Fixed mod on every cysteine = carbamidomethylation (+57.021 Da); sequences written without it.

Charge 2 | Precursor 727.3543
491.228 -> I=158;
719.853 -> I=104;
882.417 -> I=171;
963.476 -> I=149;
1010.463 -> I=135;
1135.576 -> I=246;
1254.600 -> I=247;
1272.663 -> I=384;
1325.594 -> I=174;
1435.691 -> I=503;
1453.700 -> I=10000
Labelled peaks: 491.23 is y4+, 882.42 is y7+, 1010.46 is y8+, 1325.59 is y11+, 963.48 is b8+, 1135.58 is b10+, 1254.60 is b11-H2O+, 1453.70 is precursor+
Proposed sequence: KSDLQDYIATHY
Match probability: 0.90
PTMs: none | Calculated monoisotopic mass: 1452.6885 Da | Mass error: +3.8 ppm | Intensity explained: 92% | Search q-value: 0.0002 | Precursor neutral mass: 1452.694 Da | Peptide ends: one end was not made by the enzyme

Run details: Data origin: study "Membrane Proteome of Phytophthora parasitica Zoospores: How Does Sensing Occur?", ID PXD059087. This one is from Phytophthora nicotianae. Flagella and cell bodies separated, membrane proteins enriched (Mem-PER kit), SDS-PAGE gel bands trypsin-digested, C18 desalted; nanoElute C18 Aurora column, timsTOF Pro, positive DDA-PASEF, PEAKS label-free quantification. Proteolysis: trypsin. The peptides were measured on timsTOF Pro.